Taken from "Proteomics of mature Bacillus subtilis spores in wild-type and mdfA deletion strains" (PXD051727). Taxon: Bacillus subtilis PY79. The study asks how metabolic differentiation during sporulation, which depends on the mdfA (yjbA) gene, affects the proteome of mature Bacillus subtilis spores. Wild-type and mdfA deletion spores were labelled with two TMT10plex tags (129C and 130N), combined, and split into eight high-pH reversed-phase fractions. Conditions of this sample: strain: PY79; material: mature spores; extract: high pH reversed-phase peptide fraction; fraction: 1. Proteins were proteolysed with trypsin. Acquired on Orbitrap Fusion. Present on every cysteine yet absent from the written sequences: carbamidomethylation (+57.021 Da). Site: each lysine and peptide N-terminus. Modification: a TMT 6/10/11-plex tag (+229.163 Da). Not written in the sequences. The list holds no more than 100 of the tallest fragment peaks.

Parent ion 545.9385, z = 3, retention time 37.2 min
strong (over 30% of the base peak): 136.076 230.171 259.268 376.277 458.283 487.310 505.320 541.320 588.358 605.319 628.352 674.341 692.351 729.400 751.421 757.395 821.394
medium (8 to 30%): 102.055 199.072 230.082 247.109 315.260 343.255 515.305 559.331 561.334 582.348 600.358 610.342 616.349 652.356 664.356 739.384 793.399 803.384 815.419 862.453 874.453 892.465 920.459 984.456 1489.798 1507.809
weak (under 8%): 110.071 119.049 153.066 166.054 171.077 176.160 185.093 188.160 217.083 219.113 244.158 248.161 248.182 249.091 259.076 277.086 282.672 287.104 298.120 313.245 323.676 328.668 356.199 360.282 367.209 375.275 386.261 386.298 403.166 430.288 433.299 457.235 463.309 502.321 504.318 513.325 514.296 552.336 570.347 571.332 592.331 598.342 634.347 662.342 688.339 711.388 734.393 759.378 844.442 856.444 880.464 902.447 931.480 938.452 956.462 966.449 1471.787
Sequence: IDM[+15.9949]SEYM[+15.9949]EK
Assignment confidence: moderate
Runners-up: LDM[+15.9949]SEYM[+15.9949]EK (very weak)
Labelled peaks (top candidate): y2 (505.320) | y3-CH4SO (588.358) | y1 (376.277) | b2 (458.283) | imm(Y) (136.076) | b5 (821.394) | y4-CH4SO (751.421) | b5-CH4SO (757.395) | b3 (605.319) | cleaved tag (230.171) | b4 (692.351) | b4-CH4SO (628.352) | y2-H2O (487.310) | b4-H2O (674.341) | b3-CH4SO (541.320) | y3 (652.356) | b1 (343.255) | a5 (793.399) | b6-CH4SO (920.459) | b5-H2O (803.384) | imm(E) (102.055) | b6 (984.456) | a4 (664.356) | a1 (315.260) | internal SE-H2O (199.072) | y4 (815.419) | a2 (430.288) | a6 (956.462) | internal SE (217.083) | b6-H2O (966.449) | y5-CH4SO (880.464) | internal M[+15.9949]E (277.086) | y2-H2O^2 (244.158) | y3-H2O (634.347) | internal M[+15.9949]E-CO (249.091) | internal M[+15.9949]E-H2O (259.076)